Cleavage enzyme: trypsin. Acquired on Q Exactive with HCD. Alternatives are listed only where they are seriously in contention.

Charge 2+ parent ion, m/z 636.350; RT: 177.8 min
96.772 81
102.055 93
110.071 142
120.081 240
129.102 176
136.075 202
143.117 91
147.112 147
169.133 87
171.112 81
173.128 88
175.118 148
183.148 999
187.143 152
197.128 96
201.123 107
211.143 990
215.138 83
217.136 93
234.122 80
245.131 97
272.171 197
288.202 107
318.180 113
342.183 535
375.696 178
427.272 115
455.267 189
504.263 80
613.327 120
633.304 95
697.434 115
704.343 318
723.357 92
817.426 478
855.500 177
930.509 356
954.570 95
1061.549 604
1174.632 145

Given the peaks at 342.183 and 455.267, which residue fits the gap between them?
Measured gap 113.084 versus residue mass 113.084: a match to leucine or isoleucine (L/I).

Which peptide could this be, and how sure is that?
PLMIIAEDIEK
How sure: 0.99

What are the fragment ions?
102.055,imm. E
129.102,y1-H2O
147.112,y1
183.148,a2
211.143,b2
217.136,internal LM-CO
245.131,internal LM
342.183,b3
427.272,a4
455.267,b4
504.263,y4
633.304,y5
704.343,y6
817.426,y7
930.509,y8
1061.549,y9
1174.632,y10

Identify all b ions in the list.
b2, b3 and b4.

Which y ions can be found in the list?
y1, y4, y5, y6, y7, y8, y9 and y10.

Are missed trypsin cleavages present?
No missed cleavages.

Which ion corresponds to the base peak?
m/z 183.148 is identified as a2, representing the first 2 residues (PL), charge 1+, minus CO.